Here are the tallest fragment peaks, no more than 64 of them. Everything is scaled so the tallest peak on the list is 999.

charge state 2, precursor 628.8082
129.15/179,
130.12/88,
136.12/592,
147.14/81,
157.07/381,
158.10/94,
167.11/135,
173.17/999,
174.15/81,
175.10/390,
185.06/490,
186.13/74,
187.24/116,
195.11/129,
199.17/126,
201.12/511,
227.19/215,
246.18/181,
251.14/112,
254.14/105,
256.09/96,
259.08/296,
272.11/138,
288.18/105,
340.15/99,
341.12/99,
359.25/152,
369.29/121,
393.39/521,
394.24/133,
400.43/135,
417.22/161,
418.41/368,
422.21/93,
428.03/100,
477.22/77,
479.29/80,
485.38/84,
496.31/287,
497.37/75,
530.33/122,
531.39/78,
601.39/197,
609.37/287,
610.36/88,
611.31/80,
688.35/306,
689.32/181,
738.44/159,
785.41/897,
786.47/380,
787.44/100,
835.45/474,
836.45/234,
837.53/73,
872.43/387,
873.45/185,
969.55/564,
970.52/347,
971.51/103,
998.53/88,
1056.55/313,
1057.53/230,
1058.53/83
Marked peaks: 136.12 immonium Y, 835.45 y7, 175.10 y1, 157.07 y1-H2O, 418.41 y7^2, 259.08 b2, 496.31 y4, 609.37 y5, 836.45 y7 isotope, 246.18 y2, 738.44 y6, 359.25 y3, 422.21 b3, 610.36 y5 isotope, 998.53 y8, 479.29 y4-NH3, 497.37 y4 isotope
Best match: [Ammonia-loss]-QM[Oxidation]YPELHIAR
Assignment confidence: 0.99
Modifications: ammonia loss on the N-terminus and oxidation on M2
Chemical formula: C56H85N15O16S
Monoisotopic mass: 1255.6019 Da
Precursor error: -0.1 ppm
Intensity explained: 30%
Bond coverage: 8 of 9
Species: Mus musculus
Order not fixed by the main ion series: Q1-M2

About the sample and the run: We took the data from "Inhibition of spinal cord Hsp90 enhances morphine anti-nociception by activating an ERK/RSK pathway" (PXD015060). Sample origin: Mus musculus. The sample: material: spinal cord lysate; extract: SDS-PAGE gel slice, in-gel trypsin digest. Instrument: Orbitrap Fusion Lumos. Fragment tolerance: 0.5 m/z.